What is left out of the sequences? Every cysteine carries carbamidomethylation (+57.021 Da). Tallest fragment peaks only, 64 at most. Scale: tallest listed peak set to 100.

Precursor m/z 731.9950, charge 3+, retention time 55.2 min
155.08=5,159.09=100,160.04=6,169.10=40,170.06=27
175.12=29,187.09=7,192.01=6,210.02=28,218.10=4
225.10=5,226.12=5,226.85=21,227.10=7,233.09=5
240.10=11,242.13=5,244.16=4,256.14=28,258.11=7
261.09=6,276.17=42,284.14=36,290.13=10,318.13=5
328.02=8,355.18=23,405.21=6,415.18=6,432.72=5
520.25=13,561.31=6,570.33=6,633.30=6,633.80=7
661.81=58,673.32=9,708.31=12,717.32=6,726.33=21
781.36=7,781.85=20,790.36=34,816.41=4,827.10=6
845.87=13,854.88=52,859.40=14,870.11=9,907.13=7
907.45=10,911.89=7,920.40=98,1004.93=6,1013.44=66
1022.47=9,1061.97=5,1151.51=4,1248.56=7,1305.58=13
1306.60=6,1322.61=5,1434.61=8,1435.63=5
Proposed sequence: APWMEQEGPEYWERETR (very high, 99%)
Modifications: none
Chemical formula: C97H136N26O31S
Cleavages seen: 13 of 16
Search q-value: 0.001
Neutral mass: 2192.963 Da
Fragment ions:
- 175.12: y1
- 276.17: y2
- 405.21: y3
- 561.31: y4
- 520.25: y7²⁺
- 633.30: y9²⁺
- 1322.61: y10
- 661.81: y10²⁺
- 726.33: y11²⁺
- 790.36: y12²⁺
- 854.88: y13²⁺
- 920.40: y14²⁺
- 1013.44: y15²⁺
- 1061.97: y16²⁺
- 708.31: y16³⁺
- 169.10: b2
- 355.18: b3
- 673.32: y5-NH3
- 859.40: y6-NH3
- 1022.47: y7-NH3
- 1151.51: y8-NH3
- 1248.56: y9-NH3
- 1305.58: y10-NH3
- 717.32: y11-H2O²⁺
- 781.36: y12-H2O²⁺
- 781.85: y12-NH3²⁺
- 845.87: y13-H2O²⁺
- 911.89: y14-NH3²⁺
- 1004.93: y15-NH3²⁺
- 155.08: internal GP
- 227.10: internal PE
- 233.09: internal ME-CO
- 240.10: internal EQ-H2O
- 256.14: internal PW-CO
- 258.11: internal EQ
- 261.09: internal ME
- 284.14: internal PW
- 290.13: internal WM-CO
- 318.13: internal WM
- 415.18: internal PWM
- 159.09: immonium W
- 633.80: y9²⁺ iso1

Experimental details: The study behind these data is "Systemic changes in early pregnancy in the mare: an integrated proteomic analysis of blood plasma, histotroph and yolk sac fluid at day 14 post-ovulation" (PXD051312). Taxon: Equus caballus. Sample conditions: health: non-pregnant; time: day 14 post-ovulation. The digestion used trypsin. These are HCD spectra.